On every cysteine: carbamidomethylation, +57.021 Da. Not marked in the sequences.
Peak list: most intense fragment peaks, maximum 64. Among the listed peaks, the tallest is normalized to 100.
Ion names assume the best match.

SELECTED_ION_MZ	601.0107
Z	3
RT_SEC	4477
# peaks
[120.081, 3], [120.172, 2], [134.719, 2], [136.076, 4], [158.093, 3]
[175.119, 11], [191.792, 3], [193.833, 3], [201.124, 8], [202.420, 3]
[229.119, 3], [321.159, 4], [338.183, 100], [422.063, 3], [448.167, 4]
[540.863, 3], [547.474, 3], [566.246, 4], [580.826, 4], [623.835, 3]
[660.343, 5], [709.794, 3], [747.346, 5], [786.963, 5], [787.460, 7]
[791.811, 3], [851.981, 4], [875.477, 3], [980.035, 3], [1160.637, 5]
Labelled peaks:
mz,ion
158.093,y1-NH3
175.119,y1
201.124,a2
229.119,b2
580.826,y11++
660.343,y6
786.963,y15++
787.460,y15++ isotope
875.477,y8
1160.637,y11
Best hit: VESLLVTAISKASAQQR [high]
Mods: none
Chemical formula: C77H137N23O26
Share of listed intensity explained: 25%
Protein: ATP-dependent RNA helicase DHX15 (DHX15, O43143)
Location: 453-469
Residues whose order the peaks leave open: V1-E2, S3-V6, T7-I9, S10-K11, A12-Q16

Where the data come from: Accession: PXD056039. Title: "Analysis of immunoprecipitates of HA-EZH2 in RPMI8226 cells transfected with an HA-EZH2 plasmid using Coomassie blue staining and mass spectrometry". Organism: Homo sapiens. Sample conditions: strain: RPMI8226; material: myeloma cell line immunoprecipitate; genotype: transfected with HA-EZH2 plasmid; treatment: anti-HA immunoprecipitation (bait HA-EZH2); extract: anti-HA immunoprecipitate, SDS-PAGE gel band, trypsin digest. The proteins were cleaved with trypsin. Tandem mass spectra were obtained on LTQ Orbitrap by means of HCD fragmentation.